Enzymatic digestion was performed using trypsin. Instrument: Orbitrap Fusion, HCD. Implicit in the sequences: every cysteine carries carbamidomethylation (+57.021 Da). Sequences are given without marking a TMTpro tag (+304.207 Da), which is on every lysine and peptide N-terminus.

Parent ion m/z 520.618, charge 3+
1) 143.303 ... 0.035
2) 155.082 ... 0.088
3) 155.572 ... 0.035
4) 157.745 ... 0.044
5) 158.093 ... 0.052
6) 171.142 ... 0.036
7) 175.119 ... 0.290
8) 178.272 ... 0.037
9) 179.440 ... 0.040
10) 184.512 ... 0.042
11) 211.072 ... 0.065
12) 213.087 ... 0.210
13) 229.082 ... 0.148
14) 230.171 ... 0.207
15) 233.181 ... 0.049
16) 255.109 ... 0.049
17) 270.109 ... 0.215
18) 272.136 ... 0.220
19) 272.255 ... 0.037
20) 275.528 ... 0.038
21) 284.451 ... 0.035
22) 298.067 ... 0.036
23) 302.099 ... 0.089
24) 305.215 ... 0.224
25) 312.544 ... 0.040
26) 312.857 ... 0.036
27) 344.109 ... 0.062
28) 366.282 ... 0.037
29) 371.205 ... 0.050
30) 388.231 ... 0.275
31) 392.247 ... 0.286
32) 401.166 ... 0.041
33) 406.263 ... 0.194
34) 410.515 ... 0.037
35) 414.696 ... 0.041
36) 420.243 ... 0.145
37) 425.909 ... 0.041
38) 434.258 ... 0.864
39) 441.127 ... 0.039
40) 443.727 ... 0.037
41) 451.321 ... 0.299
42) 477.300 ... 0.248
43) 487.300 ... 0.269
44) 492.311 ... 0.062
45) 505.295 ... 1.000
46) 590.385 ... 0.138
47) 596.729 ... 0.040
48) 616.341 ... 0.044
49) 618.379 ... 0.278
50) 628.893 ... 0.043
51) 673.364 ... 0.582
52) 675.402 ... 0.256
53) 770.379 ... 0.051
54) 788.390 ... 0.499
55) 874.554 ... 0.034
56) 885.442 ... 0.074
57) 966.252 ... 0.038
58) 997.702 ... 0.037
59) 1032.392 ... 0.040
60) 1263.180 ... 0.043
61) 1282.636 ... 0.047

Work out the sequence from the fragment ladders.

The 3+ precursor at m/z 520.618 corresponds to a neutral mass of 1558.832 Da.

y fragments, read from the C-terminus, starting with one water and one proton (19.018):
y1 175.119: +156.101 = R
y3 388.231: +213.112 = maybe G + R, or N + V; order not shown
y4 487.300: +99.069 = V
y5 616.341: +129.041 = E
y6 673.364: +57.023 = G
y7 788.390: +115.026 = D
y8 885.442: +97.052 = P
Delta (MH+ - last y): 674.40 = a stretch of undetermined residues

The b ladder begins at 1.007 (a proton) and is read from the N-terminus:
b1 434.258: +433.251 = E with the terminal +304.21
b2 505.295: +71.037 = A
b3 618.379: +113.084 = L/I
b4 675.402: +57.023 = G

From these steps alone: EALGPDGEV<gap 213.112>R. I and L are not distinguished.

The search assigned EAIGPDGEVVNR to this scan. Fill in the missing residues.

VN weighs 213.111, for the gap of 213.112.
Calculated mass 1558.828 Da; observed 1558.832 Da.

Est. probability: 99%
Peak assignments:
175.119 y_1
388.231 y_3
487.300 y_4
616.341 y_5
673.364 y_6
788.390 y_7
885.442 y_8
434.258 b_1
505.295 b_2
618.379 b_3
675.402 b_4
158.093 y_1-NH3
272.136 y_2-NH3
371.205 y_3-NH3
770.379 y_7-H2O
406.263 a_1
477.300 a_2
590.385 a_3
155.082 int. GP
213.087 int. PD
270.109 int. GPD
302.099 int. DGE
401.166 int. DGEV
305.215 cleaved tag